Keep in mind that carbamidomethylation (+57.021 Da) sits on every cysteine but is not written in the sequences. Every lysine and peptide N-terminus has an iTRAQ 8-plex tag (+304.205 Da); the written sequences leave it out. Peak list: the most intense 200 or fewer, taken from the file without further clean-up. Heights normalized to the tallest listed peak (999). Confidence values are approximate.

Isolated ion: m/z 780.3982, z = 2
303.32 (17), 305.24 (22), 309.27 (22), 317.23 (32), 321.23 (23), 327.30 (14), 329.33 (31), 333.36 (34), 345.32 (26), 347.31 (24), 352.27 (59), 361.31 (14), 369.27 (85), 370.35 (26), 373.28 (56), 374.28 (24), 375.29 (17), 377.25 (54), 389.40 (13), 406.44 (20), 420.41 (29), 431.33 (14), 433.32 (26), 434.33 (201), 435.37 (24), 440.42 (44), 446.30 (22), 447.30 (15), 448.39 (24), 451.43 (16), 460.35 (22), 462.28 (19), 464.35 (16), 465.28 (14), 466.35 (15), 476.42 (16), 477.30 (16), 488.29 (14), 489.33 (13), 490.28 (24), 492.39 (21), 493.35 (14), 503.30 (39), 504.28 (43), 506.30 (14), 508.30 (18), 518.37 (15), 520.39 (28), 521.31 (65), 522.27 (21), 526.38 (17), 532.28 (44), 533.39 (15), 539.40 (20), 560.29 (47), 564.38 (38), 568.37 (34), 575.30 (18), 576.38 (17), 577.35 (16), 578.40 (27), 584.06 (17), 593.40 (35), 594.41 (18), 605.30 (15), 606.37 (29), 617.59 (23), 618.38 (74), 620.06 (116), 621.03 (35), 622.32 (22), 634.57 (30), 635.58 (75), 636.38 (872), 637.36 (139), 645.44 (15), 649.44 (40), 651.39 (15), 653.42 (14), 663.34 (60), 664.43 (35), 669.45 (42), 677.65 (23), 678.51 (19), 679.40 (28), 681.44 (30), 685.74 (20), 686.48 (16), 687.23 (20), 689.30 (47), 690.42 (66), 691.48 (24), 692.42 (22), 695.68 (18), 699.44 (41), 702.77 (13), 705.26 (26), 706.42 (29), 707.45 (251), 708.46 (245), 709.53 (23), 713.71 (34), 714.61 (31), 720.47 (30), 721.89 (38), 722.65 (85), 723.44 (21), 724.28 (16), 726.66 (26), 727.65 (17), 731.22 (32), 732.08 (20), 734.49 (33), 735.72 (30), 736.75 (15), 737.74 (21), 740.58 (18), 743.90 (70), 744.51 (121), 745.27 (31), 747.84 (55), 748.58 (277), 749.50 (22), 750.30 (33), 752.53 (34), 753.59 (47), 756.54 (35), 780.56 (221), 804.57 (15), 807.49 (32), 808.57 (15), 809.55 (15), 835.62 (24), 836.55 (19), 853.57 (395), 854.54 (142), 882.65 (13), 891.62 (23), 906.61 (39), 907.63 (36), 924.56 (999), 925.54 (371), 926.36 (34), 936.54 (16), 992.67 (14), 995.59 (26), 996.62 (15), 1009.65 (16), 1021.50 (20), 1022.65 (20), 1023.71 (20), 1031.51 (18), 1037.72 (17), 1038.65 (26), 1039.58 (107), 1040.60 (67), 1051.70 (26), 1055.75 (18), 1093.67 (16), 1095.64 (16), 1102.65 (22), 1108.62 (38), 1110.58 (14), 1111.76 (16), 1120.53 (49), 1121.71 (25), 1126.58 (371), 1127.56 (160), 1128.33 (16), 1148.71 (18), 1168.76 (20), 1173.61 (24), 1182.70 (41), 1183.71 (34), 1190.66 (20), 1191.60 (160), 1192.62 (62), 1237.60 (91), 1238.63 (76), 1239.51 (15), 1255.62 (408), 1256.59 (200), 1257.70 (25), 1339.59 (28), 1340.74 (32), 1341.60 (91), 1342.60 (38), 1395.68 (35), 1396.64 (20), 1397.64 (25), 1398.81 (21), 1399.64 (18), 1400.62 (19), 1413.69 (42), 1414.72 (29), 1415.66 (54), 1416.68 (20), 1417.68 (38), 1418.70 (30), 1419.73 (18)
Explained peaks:
924.56	y9
636.38	b3
853.57	y8
925.54	y9 iso1
1126.58	y11
707.45	b4
434.33	b1
1127.56	y11 iso1
1191.60	b9
854.54	y8 iso1
637.36	b3 iso1
1039.58	y10
369.27	y3
618.38	b3-H2O
1040.60	y10 iso1
521.31	b2
1192.62	b9 iso1
352.27	y3-NH3
1120.53	b8
689.30	b4-H2O
669.45	y6
503.30	b2-H2O
1108.62	y11-H2O
756.54	y7
568.37	y5
679.40	a4
370.35	y3 iso1
1121.71	b8 iso1
1173.61	b9-H2O
435.37	b1 iso1
1102.65	b8-H2O
522.27	b2 iso1
Hits:
1. ESDAPSTQAPPR [99%]
Modifications: only the fixed ones
Formula: C58[13C]7H106N19[15N]O24
Calculated monoisotopic mass: 1558.7894 Da
Error: -4.8 ppm
Share of listed intensity explained: 46%
Bond coverage: 9 of 11
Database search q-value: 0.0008
Order taken from the database: P10-R12

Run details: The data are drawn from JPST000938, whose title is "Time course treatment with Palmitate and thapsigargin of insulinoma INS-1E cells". Organism(s): Rattus rattus. Sample details: material: INS-1E insulinoma cells; strain: INS-1E. The peptides come from proteins digested with trypsin. Fragmentation by CID; spectra measured on LTQ Orbitrap Velos. Low-resolution MS/MS; allow 0.5 m/z on fragment masses.